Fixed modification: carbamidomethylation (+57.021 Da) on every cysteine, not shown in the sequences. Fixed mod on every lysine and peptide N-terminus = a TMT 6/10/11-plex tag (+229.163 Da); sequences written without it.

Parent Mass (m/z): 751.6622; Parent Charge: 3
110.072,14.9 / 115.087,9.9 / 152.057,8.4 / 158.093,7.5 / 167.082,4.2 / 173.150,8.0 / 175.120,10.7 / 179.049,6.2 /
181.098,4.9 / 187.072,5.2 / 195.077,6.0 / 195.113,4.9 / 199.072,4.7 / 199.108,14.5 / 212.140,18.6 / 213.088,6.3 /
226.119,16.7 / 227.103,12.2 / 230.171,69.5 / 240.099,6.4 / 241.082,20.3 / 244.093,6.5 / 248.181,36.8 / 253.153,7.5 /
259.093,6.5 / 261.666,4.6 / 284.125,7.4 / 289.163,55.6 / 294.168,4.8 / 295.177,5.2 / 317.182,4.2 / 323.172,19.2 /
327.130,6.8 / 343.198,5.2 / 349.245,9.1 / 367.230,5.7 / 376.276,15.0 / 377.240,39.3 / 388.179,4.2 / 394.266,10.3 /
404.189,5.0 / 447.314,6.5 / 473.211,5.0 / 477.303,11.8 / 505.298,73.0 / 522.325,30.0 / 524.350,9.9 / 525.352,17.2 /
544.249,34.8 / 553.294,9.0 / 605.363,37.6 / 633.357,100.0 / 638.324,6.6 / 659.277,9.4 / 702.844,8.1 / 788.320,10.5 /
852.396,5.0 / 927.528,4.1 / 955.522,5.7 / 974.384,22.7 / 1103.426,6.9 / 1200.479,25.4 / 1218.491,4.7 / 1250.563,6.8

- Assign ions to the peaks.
  y(1)-NH3 158.093
y(1) 175.120
int. EG 187.072
int. PP 195.113
int. PE-CO 199.108
int. QP 226.119
int. PE 227.103
whole tag 230.171
int. EE-H2O 241.082
int. EE 259.093
int. PEG 284.125
y(3) 289.163
int. QPP 323.172
a(1) 349.245
b(1) 377.240
y(4) 404.189
y(5)-H3PO4 473.211
a(2) 477.303
b(2) 505.298
y(6)-H3PO4 544.249
a(3) 605.363
b(3) 633.357
y(7)-H3PO4 659.277
y(8)-H3PO4 788.320
a(6) 927.528
b(6) 955.522
y(10)-H3PO4 974.384
y(11)-H3PO4 1103.426
y(12)-H3PO4 1200.479

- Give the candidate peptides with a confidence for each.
  FQQPPQPEGEEDAS(+79.97)DGGR
P(correct): 0.99

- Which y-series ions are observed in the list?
  y1, y3 and y4.